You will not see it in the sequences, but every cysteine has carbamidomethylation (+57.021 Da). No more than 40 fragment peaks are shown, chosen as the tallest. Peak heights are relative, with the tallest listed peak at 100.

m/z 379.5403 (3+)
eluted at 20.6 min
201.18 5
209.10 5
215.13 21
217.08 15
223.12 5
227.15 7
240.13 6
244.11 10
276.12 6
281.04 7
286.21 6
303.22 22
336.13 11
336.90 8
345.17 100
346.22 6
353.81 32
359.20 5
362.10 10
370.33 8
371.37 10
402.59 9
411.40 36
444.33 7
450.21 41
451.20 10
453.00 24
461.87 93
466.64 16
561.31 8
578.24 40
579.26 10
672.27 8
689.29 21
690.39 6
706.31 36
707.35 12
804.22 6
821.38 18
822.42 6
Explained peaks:
ion	m/z
y7++	461.87
y3+	450.21
y4+	578.24
y6++	411.40
y5+	706.31
y5++	353.81
y2+	303.22
y5-NH3+	689.29
b2+	215.13
y6+	821.38
y5+ 13C	707.35
y3+ 13C	451.20
y4+ 13C	579.26
y4-NH3+	561.31
y6+ 13C	822.42
y2-NH3+	286.21
y5-NH3+ 13C	690.39
Best match: TLTDQQFKR (prob. 0.99)
Modifications: none
Chemical formula: C49H81N15O16
Monoisotopic mass: 1135.5986 Da
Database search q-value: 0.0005
Protein's organism: Bacillus subtilis
Observed mass: 1135.599 Da

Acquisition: The biological material was derived from Bacillus subtilis subsp. subtilis NCIB 3610 = ATCC 6051 = DSM 10. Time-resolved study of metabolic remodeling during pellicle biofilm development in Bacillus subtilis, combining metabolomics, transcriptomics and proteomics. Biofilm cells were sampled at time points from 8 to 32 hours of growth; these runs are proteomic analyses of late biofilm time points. The sample: strain: NCIB 3610; material: pellicle biofilm cells; time: 32 h. Proteolysis was carried out with trypsin. Ions fragmented via HCD. Fragment m/z values are accurate only to about 0.5.